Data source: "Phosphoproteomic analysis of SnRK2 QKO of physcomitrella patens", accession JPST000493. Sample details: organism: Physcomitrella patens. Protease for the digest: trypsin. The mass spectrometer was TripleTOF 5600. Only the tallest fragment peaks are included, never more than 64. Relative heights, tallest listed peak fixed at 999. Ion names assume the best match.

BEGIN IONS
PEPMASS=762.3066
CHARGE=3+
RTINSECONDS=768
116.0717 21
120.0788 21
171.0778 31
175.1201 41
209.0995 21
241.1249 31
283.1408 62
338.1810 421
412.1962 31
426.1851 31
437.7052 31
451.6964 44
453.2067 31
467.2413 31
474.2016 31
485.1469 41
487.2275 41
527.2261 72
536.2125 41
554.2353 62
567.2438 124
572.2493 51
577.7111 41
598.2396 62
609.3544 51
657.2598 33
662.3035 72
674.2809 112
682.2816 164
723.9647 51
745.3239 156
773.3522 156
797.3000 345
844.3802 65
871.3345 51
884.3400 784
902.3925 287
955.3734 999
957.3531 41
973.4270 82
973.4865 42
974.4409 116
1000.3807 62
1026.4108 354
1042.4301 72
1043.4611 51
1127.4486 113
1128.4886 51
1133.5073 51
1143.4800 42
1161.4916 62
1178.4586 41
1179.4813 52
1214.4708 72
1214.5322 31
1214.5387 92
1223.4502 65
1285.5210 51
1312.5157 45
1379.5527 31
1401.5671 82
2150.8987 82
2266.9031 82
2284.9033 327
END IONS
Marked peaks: [(175.1201, "y1"), (338.1810, "y2"), (453.2067, "y3"), (567.2438, "y4"), (682.2816, "y5"), (797.3000, "y6"), (884.3400, "y7"), (955.3734, "y8"), (1026.4108, "y9"), (1127.4486, "y10"), (1214.4708, "y11"), (1285.5210, "y12"), (871.3345, "b7"), (1000.3807, "b8"), (536.2125, "b9 2+"), (1401.5671, "b13"), (412.1962, "b4-H3PO4"), (527.2261, "b5-H3PO4"), (674.2809, "b6-H3PO4"), (773.3522, "b7-H3PO4"), (902.3925, "b8-H3PO4"), (451.6964, "b8-H3PO4 2+"), (973.4270, "b9-H3PO4"), (487.2275, "b9-H3PO4 2+"), (1312.5157, "b12-H2O"), (657.2598, "b12-NH3 2+"), (2284.9033, "precursor"), (120.0788, "immonium F")]
Best candidate: GS[Phospho]REDFVEASTAASDDNDYR - very strong
Mods: phosphorylation on S2; Elemental formula: C89H134N27O42P; Monoisotopic mass: 2283.8917 Da; Matched intensity: 72%; Cleavages seen: 13 of 19; Observed mass: 2283.898 Da; Residues whose order the peaks leave open: G1-V7